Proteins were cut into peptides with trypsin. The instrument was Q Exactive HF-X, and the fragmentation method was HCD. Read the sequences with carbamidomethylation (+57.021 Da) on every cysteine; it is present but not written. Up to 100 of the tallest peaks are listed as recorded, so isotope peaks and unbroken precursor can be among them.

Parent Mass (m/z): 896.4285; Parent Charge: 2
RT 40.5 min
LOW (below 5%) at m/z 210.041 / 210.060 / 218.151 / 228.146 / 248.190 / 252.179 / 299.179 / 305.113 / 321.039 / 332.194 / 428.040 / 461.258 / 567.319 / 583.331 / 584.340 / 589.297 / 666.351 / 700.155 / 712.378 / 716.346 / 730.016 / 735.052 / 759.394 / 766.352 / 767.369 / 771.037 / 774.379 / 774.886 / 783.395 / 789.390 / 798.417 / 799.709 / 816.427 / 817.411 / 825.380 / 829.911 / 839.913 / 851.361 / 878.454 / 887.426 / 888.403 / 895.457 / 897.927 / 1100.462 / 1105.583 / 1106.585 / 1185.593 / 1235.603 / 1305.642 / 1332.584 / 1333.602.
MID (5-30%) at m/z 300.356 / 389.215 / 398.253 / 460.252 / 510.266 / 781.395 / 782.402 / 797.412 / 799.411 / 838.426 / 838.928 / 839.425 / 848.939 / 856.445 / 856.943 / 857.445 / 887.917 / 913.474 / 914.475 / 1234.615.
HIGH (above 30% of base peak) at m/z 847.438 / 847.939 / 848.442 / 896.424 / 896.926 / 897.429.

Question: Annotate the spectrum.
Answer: y2 +AK = 218.151 | y3 +N = 332.194 | y4 +G = 389.215 | y5 +A = 460.252 | y6 +E = 589.297 | y8 +GL = 759.394 | y9 +G = 816.427 | y10 +P = 913.474 | b2 +RA = 228.146 | b3 +A = 299.179 | b4 +V = 398.253 | b6 +GQ = 583.331 | b7 +E = 712.378 | b13 = 1332.584 | y9-NH3 = 799.411 | b8-H3PO4 = 781.395 | b9-H3PO4 = 878.454 | b12-H3PO4 = 1105.583 | b13-H3PO4 = 1234.615 | b14-H3PO4 = 1305.642 | b17-H3PO4++ = 774.379 | prec-H3PO4++ = 847.438 | prec-H2O++ = 887.426 | prec-NH3++ = 887.917 | prec++ = 896.424 | y5 isotope = 461.258 | b17-H3PO4++ isotope = 774.886 | b8-H3PO4 isotope = 782.402 | prec-H3PO4++ isotope = 847.939 | prec-H3PO4++ 2nd isotope = 848.442 | prec-H3PO4++ 3rd isotope = 848.939 | prec++ isotope = 896.926 | prec++ 2nd isotope = 897.429 | prec++ 3rd isotope = 897.927 | y10 isotope = 914.475 | b12-H3PO4 isotope = 1106.585

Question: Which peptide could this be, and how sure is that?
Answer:
- RAAVGQES[+79.9663]PGGLEAGNAK | almost certain